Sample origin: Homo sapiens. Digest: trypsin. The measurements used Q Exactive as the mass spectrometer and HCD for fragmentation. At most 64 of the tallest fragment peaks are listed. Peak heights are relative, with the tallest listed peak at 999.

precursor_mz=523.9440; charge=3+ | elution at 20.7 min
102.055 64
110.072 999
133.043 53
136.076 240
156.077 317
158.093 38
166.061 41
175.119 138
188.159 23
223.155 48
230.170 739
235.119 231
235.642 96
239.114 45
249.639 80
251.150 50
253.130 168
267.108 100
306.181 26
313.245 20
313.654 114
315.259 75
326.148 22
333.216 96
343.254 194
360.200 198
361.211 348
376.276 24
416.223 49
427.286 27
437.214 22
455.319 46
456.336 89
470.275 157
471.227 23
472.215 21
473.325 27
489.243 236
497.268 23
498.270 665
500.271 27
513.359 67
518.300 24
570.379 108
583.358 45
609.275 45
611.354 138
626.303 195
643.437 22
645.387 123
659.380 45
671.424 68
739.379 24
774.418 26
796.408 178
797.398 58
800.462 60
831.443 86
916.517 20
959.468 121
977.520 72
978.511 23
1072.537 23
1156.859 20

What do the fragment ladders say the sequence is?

Precursor (3+) at m/z 523.9440: neutral mass 1568.810 Da.

We read the y series from the C-terminus, starting from water plus a proton (19.018):
y1 175.119: +156.101 = R
y3 360.200: +185.081 = maybe A + N, or G + Q; order not shown
y4 489.243: +129.043 = E
y5 626.303: +137.060 = H
y6 739.379: +113.076 = L/I
y7 796.408: +57.029 = G
y8 959.468: +163.060 = Y
MH+ exceeds the last y ion by 610.35, corresponding to an open gap

From the N-terminus, the b series, with one proton (1.007) as its origin:
b1 361.211: +360.204 = M with the terminal +229.16
b2 498.270: +137.059 = H
b3 611.354: +113.084 = L/I
b4 774.418: +163.064 = Y
b5 831.443: +57.025 = G

That gives (tmt)-MHLYGLHE{185.081}R; these steps do not settle the rest. L = Leu or Ile.

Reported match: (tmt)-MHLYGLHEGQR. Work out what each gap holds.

185.081: GQ, 185.080 by calculation
Whole peptide: calculated 1568.808 Da, measured 1568.810.

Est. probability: 0.99
Fragment assignments:
y_1+	175.119
y_3+	360.200
y_4+	489.243
y_5+	626.303
y_5++	313.654
y_6+	739.379
y_7+	796.408
y_8+	959.468
b_1+	361.211
b_2+	498.270
b_2++	249.639
b_3+	611.354
b_3++	306.181
b_4+	774.418
b_5+	831.443
b_5++	416.223
y_1-NH3+	158.093
y_4-H2O+	471.227
y_4-NH3+	472.215
y_5-NH3+	609.275
a_1+	333.216
a_2+	470.275
a_3+	583.358
internal HL-CO	223.155
internal HE-CO	239.114
internal HL	251.150
internal HE	267.108
internal GLHE	437.214
immonium E	102.055
immonium H	110.072
immonium Y	136.076
intact tag	230.170